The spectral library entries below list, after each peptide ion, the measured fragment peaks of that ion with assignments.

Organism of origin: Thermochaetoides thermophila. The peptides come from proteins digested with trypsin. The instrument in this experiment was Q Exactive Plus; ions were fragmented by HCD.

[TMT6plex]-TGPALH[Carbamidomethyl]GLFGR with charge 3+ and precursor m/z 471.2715
1081.589	1.9 = y10;
927.518	3.4 = y8;
856.477	4.7 = y7;
743.394	34.5 = y6;
726.369	3.3 = y6-NH3;
698.392	3.8;
683.362	1.5;
669.413	51.6 = b5;
641.418	35.6 = a5;
628.345	3.7;
627.840	2.4;
619.350	1.6 = b10^2;
600.355	2.9;
591.823	1.9;
590.838	1.6 = b9^2;
569.282	1.7;
556.328	72.2 = b4;
555.325	2.5;
549.314	100.0 = y5;
541.298	6.5 = y10^2;
532.287	3.1 = y5-NH3;
528.334	26.6 = a4;
517.303	5.0 = b8^2;
514.275	1.5;
512.787	3.5 = y9^2;
512.262	1.8 = internal-H[Carbamidomethyl]GLF;
503.305	3.0;
492.292	11.2 = y4;
485.292	2.8 = b3;
473.328	2.9;
465.269	2.1 = prec-H2O^3;
460.761	16.5 = b7^2;
447.312	3.6;
432.250	13.0 = b6^2;
428.742	4.5 = y7^2;
418.252	5.5;
411.224	2.0;
410.257	1.9;
388.239	21.6 = b2;
379.208	7.9 = y3;
377.193	1.7;
376.275	4.3;
372.200	44.9 = y6^2;
365.193	3.1 = internal-LH[Carbamidomethyl]G;
362.182	7.2 = y3-NH3;
347.183	1.5;
331.217	6.1 = b1;
308.171	2.3 = internal-LH[Carbamidomethyl];
303.223	1.7 = a1;
252.109	6.0 = internal-H[Carbamidomethyl]G;
243.149	1.7;
232.140	3.4 = y2;
230.170	8.0 = intact tag;
226.118	2.0 = internal-GPA;
223.082	2.2;
215.113	4.5 = y2-NH3;
175.119	8.7 = y1;
173.470	3.8;
167.092	97.8;
158.092	5.4 = y1-NH3;
120.081	6.8 = imm(F);
116.070	2.0;
112.087	2.6 = imm(R-NH3);
110.071	1.7 = imm(H)
How sure: 90%

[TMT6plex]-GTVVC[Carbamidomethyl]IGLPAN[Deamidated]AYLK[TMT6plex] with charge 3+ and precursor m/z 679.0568
1072.556	5.7;
1029.594	41.3 = b8;
1017.511	5.8;
1006.576	54.2 = y7;
1001.601	12.2 = a8;
939.032	5.3;
938.533	4.2;
934.546	12.5;
916.511	100.0 = b7;
915.510	5.3;
909.523	20.5 = y6;
860.504	4.6;
859.489	12.5 = b6;
841.533	6.0;
838.486	56.3 = y5;
831.499	4.3 = a6;
821.460	4.4 = y5-NH3;
817.400	4.3;
756.490	5.0;
754.405	6.3;
746.407	54.1 = b5;
723.460	25.1 = y4;
718.412	7.0 = a5;
716.385	4.7;
698.384	4.1;
670.411	17.5;
655.398	13.0;
652.422	40.3 = y3;
642.403	5.5;
618.381	4.6;
603.403	8.4;
586.375	36.2 = b4;
534.341	5.9;
523.343	25.0;
503.791	26.2 = y7^2;
490.319	7.7;
489.359	39.5 = y2;
487.307	17.6 = b3;
473.328	8.9;
467.775	5.5;
458.759	6.8;
433.296	4.8;
376.275	63.1 = y1;
373.706	10.8;
365.238	5.6;
355.160	8.1 = internal-PAN[Deamidated]A;
331.143	4.5 = internal-C[Carbamidomethyl]IG;
328.202	5.2;
327.165	5.3;
284.123	10.6 = internal-PAN[Deamidated];
248.180	18.5;
230.170	25.6 = intact tag;
211.180	6.5;
211.144	4.6 = internal-LP;
183.149	5.7 = internal-LP-CO;
175.118	9.7;
173.466	10.5;
169.097	14.2 = internal-PA;
159.091	9.7;
141.102	11.4 = internal-PA-CO;
136.075	11.9 = imm(Y);
133.043	12.0 = imm(C(cam));
120.080	18.8;
110.071	11.6
How sure: 99%